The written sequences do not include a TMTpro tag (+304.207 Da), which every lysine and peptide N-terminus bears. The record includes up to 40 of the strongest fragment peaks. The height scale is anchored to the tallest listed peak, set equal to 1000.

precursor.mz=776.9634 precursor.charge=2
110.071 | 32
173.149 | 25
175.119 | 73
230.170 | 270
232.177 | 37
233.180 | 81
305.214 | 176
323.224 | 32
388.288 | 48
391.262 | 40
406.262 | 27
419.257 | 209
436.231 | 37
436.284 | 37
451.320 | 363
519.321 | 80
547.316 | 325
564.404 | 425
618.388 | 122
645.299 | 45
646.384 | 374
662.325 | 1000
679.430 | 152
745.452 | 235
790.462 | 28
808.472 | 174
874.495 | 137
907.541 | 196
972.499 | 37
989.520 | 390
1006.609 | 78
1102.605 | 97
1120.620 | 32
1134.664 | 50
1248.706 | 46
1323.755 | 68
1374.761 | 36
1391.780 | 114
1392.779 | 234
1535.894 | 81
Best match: NQVVEDLK
Estimated confidence: 0.99
Modified residues: only the fixed ones
Monoisotopic mass: 1551.9118 Da
Matched intensity: 61%
Source protein: Disheveled-associated activator of morphogenesis 2 (Daam2, Q80U19)
Protein positions: 127-134
Residues the ladder does not order: none
Interpreted peaks: y2 = 564.404; b6 = 989.520; b3 = 646.384; y1 = 451.320; b2 = 547.316; b4 = 745.452; b1 = 419.257; y5 = 907.541; cleaved tag = 305.214; y4 = 808.472; y3 = 679.430; b5 = 874.495; a3 = 618.388; b7 = 1102.605; a2 = 519.321; y6 = 1006.609; y7 = 1134.664; a1 = 391.262; b6-NH3 = 972.499; y4-H2O = 790.462

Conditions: Origin (species): Mus musculus. Digestion: trypsin. Mass spectrometer used: Orbitrap Fusion Lumos.